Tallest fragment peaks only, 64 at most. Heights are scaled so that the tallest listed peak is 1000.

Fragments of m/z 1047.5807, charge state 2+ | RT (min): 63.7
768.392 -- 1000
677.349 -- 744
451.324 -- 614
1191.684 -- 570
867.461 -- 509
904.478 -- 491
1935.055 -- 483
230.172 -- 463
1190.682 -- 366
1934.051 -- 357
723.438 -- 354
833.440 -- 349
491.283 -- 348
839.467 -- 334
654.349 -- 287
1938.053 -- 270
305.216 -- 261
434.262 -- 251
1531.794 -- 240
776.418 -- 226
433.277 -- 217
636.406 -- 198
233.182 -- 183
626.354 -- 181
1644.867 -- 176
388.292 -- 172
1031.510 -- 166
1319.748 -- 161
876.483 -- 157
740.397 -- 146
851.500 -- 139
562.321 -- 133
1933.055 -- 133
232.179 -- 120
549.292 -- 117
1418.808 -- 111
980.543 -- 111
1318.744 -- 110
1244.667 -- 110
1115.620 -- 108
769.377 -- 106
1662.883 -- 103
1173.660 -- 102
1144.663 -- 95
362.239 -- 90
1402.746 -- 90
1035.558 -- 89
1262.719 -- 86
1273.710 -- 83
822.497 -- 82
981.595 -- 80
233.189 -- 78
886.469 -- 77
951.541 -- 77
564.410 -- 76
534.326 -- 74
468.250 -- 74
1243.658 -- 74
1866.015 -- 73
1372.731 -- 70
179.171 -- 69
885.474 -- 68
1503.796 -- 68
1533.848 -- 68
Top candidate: [TMTpro]-QEDVGAPLEQSGQK[TMTpro]
Chance of being right: 99%
Alternative assignments: n/a
Mods: a TMTpro tag on the N-terminus and a TMTpro tag on K14 | Molecular formula: C77[13C]14H150N20[15N]4O31 | Theoretical neutral mass: 2093.1250 Da | Cleavages seen: 11 of 13 | Protein's organism: Mus musculus | Observed mass: 2093.147 Da | Order not fixed by the main ion series: P7-L8, G12-Q13
Peak annotations: 305.216: intact tag, 433.277: b1, 451.324: y1, 468.250: internal-PLEQ, 534.326: a2, 562.321: b2, 636.406: y3, 677.349: b3, 723.438: y4, 776.418: b4, 833.440: b5, 851.500: y5, 876.483: a6, 886.469: b6-H2O, 904.478: b6, 980.543: y6, 1173.660: y8-NH3, 1190.682: y8, 1243.658: b9, 1244.667: b9 iso1, 1318.744: y10, 1319.748: y10 iso1, 1644.867: y13-NH3

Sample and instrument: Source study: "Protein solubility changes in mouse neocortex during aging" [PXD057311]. The sample originates from Mus musculus. Sample details: run type: fraction series; material: neocortex; fraction: basic pH fraction 42. Digestion enzyme: trypsin. Fragmentation by HCD; spectra measured on Orbitrap Exploris 480.